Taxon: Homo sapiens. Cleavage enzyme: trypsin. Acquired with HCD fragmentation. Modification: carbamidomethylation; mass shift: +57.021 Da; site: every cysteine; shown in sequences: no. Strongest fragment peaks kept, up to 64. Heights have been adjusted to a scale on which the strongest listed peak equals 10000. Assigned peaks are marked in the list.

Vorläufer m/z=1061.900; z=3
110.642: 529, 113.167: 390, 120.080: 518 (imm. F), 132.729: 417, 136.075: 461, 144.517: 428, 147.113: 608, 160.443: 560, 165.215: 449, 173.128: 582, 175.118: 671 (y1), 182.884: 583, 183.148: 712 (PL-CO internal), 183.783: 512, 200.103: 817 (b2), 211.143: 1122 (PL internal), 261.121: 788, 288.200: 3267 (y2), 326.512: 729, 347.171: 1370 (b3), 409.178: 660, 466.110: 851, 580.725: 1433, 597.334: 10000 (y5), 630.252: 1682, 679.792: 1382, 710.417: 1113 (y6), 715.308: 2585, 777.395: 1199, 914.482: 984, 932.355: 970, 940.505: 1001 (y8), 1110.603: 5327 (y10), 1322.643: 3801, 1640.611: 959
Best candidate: AQFLIQEEFNKETGQPLVGIETLPPDLR at M+1 [very likely, 85%]
Mods: none; Elemental formula: C144H228N36O45; Monoisotopic mass: 3181.6659 Da; Cleavages seen: 8 of 27; Source protein: Ubiquitin carboxyl-terminal hydrolase 25 (USP25, Q9UHP3); Order not fixed by the main ion series: A1-Q2, L4-V18, G19-I20, E21-T22, P24-D26